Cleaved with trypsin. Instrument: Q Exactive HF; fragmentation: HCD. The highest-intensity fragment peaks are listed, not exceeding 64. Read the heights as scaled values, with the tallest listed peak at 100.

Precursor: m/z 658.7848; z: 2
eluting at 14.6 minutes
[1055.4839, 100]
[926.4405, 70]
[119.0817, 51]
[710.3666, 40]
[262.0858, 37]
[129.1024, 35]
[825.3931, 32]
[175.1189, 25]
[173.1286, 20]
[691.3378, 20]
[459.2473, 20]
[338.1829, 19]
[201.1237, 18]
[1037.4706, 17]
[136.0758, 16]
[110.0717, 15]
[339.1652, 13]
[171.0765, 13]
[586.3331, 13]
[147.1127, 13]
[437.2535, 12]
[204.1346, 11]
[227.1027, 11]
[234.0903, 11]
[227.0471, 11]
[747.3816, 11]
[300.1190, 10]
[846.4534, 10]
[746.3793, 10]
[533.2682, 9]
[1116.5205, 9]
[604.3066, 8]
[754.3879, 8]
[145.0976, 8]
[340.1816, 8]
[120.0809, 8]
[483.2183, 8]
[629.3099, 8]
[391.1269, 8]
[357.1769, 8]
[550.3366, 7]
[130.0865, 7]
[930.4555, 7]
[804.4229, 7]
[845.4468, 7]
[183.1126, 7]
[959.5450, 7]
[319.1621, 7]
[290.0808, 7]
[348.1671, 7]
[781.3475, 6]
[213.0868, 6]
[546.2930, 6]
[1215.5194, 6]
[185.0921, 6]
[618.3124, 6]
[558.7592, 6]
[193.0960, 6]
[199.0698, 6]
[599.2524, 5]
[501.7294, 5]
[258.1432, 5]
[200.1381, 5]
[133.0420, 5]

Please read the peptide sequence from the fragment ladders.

Given a precursor m/z of 658.7848 and a charge of 2+, the neutral mass equals 1315.555 Da.

From the C-terminus, the y series, with water plus one proton (19.018) as its origin:
y1 175.1189: +156.1011 = R
y2 338.1829: +163.0640 = Y
y3 437.2535: +99.0706 = V
y4 550.3366: +113.0831 = L/I
y5 710.3666: +160.0300 = C(+57.02)
y6 825.3931: +115.0265 = D
y7 926.4405: +101.0474 = T
y8 1055.4839: +129.0434 = E
y9 1215.5194: +160.0355 = C(+57.02)
Subtracting the last y ion from MH+: 101.04 = T

From the N-terminus, the b series, with one proton (1.007) as its origin:
b2 262.0858: +261.0785 = tentatively C(+57.02) + T, or M(+15.99) + N, order unknown
b3 391.1269: +129.0411 = E

It matches TC[+57.0215]ETDC[+57.0215]LVYR, which is 1315.554 Da by calculation. The mass differences alone cannot distinguish L from I.

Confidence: secure, 99%
Interpreted peaks: 133.04 -> imm C(cam), 136.08 -> imm Y, 175.12 -> y1, 234.09 -> a2, 262.09 -> b2, 290.08 -> int(C[+57.0215]E), 338.18 -> y2, 391.13 -> b3, 437.25 -> y3, 550.34 -> y4, 599.25 -> y9-H2O^2+, 710.37 -> y5, 825.39 -> y6, 926.44 -> y7, 1037.47 -> y8-H2O, 1055.48 -> y8, 1215.52 -> y9